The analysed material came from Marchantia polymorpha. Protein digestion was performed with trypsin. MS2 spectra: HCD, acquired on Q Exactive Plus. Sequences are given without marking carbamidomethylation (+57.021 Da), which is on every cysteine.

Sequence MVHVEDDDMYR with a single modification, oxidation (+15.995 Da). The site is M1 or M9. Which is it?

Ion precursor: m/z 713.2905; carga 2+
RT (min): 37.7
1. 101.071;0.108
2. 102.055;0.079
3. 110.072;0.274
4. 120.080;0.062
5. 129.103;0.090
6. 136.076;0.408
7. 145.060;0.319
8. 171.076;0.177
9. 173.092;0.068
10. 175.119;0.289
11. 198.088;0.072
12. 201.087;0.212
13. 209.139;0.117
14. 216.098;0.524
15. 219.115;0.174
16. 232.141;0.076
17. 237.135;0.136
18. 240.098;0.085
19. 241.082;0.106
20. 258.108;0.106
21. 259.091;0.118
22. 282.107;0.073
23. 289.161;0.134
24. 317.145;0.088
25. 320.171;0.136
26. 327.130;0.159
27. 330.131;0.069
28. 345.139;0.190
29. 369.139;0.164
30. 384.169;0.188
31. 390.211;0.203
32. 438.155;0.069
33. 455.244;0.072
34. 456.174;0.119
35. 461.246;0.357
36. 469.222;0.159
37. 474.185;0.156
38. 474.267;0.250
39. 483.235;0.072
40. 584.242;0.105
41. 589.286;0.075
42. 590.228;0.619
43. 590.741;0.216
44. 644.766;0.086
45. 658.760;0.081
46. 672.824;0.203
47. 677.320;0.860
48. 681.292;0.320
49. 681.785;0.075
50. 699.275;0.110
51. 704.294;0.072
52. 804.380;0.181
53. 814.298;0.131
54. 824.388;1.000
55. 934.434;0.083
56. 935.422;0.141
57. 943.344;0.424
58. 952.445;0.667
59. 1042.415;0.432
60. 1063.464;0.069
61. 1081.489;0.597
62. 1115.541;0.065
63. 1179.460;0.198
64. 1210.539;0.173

y7 at 943.344, y8 at 1042.415 and y9 at 1179.460 can be matched with the modification on M1, but not with it on M9. The position is M1, as in M(ox)VHVEDDDMYR.

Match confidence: very strong, 99%
Identified fragments: 175.119 [y1], 469.222 [y3], 584.242 [y4], 699.275 [y5], 814.298 [y6], 943.344 [y7], 1042.415 [y8], 1179.460 [y9], 384.169 [b3], 483.235 [b4], 320.171 [y2-H2O], 219.115 [a2], 455.244 [a4], 681.292 [parent-CH4SO^2], 704.294 [parent-H2O^2], 102.055 [imm E], 110.072 [imm H], 136.076 [imm Y]